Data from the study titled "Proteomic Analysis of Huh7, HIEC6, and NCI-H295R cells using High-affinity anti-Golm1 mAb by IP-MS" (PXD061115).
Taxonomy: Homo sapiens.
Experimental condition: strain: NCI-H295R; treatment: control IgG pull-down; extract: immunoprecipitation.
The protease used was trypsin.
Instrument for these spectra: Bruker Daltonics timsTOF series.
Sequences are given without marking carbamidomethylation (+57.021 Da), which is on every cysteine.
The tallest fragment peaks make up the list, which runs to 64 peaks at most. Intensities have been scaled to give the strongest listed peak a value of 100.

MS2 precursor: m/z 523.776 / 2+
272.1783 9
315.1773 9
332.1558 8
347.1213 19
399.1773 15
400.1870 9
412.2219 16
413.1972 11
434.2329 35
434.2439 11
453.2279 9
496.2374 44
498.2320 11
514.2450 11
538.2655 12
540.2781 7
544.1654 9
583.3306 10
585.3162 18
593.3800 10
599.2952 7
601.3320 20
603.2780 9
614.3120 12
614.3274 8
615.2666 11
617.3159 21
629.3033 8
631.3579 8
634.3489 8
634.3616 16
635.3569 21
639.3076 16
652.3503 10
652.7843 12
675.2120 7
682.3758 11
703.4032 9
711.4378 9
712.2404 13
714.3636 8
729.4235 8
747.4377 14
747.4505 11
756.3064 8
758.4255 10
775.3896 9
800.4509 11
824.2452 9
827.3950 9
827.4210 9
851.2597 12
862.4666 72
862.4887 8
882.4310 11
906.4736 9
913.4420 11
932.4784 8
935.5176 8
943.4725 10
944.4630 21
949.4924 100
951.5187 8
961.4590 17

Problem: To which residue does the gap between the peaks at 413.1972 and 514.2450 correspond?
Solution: It works out to 101.0478, which fits threonine (T) (residue mass 101.0477).

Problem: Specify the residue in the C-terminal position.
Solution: Lysine, symbol K.

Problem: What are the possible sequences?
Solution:
1. PSDITVTWK, firm

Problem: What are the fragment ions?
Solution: 413.1972 b4 | 434.2439 y3 | 496.2374 b5-H2O | 514.2450 b5 | 634.3616 y5 | 714.3636 b7 | 729.4235 y6-H2O | 747.4377 y6 | 862.4666 y7 | 882.4310 b8-H2O | 932.4784 y8-NH3 | 949.4924 y8